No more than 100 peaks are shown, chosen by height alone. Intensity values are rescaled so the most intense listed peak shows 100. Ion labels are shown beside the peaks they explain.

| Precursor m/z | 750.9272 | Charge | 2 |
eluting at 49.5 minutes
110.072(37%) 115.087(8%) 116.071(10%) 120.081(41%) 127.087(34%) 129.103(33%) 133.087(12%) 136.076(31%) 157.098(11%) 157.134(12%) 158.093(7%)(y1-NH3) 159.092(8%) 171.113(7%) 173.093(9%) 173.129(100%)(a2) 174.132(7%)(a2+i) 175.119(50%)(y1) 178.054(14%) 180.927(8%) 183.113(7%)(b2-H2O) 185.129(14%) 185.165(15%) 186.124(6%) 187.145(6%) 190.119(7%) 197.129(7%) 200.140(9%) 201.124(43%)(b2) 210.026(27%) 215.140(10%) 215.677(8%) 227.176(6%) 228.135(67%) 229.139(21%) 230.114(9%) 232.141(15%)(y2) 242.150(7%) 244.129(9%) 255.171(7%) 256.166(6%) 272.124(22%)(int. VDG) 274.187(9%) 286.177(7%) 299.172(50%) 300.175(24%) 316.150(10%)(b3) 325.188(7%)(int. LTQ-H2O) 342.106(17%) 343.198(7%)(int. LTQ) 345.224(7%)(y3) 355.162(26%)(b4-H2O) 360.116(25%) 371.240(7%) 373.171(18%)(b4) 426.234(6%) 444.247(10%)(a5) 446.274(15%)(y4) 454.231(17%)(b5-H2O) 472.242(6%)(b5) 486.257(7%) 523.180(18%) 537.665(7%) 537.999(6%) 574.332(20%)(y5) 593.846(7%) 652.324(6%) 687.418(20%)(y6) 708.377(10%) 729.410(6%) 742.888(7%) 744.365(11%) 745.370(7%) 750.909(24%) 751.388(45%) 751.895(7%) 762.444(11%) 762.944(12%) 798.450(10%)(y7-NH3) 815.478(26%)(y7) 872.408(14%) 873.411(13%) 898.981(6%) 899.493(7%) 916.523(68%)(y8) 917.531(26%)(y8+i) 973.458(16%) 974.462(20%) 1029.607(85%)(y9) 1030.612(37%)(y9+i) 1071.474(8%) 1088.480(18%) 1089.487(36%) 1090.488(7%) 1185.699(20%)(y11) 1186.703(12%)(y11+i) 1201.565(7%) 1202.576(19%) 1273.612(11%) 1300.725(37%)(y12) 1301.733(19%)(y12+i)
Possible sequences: {"TVDGVLTQIQTLGR": 0.99}
Modifications: none
Calculated monoisotopic mass: 1499.8308 Da
Share of listed intensity explained: 42%
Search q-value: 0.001
Protein match: Putative Vitamin B12 import system, periplasmic binding protein BtuF (NITINOP_2546, A0A0S4KWH2)
Organism: Candidatus Nitrospira
Precursor neutral mass: 1499.840 Da
Order not fixed by the main ion series: T1-V2

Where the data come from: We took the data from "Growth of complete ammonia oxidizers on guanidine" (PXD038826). Source species: Candidatus Nitrospira inopinata. Digested with trypsin. Acquisition details: instrument Q Exactive HF, fragmentation HCD.